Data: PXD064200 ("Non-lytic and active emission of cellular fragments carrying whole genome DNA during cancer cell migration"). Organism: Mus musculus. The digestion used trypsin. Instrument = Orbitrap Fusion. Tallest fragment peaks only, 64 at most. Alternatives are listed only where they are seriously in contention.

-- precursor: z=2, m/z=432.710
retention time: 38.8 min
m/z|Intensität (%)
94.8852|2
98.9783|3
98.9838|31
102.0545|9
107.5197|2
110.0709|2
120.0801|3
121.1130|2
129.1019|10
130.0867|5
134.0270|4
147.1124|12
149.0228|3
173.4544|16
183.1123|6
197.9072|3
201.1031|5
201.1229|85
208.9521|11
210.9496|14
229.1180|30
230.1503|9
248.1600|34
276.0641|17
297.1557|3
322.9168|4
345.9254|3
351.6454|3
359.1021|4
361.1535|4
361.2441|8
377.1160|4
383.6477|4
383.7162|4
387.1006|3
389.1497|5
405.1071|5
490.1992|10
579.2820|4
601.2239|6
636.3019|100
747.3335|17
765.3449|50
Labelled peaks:
147.1124 y1 +K
248.1600 y2 +T
361.2441 y3 +I
579.2820 y5 +GC(cm)
636.3019 y6 +G
765.3449 y7 +E
229.1180 b2 +VE
129.1019 y1-H2O
130.0867 y1-NH3
230.1503 y2-H2O
747.3335 y7-H2O
201.1229 a2
276.0641 internal GGC(cm)
389.1497 internal GGC(cm)I
405.1071 internal EGGC(cm)
102.0545 E immonium
ID: VEGGC(cm)ITK
Confidence in the match: secure
Mods: carboxymethylation on C5
Formula: C35H61N9O14S
Calculated mass: 863.4059 Da
Intensity explained: 71%
Protein: CD151 antigen (Cd151, O35566)
Species: Mus musculus
Precursor neutral mass: 863.405 Da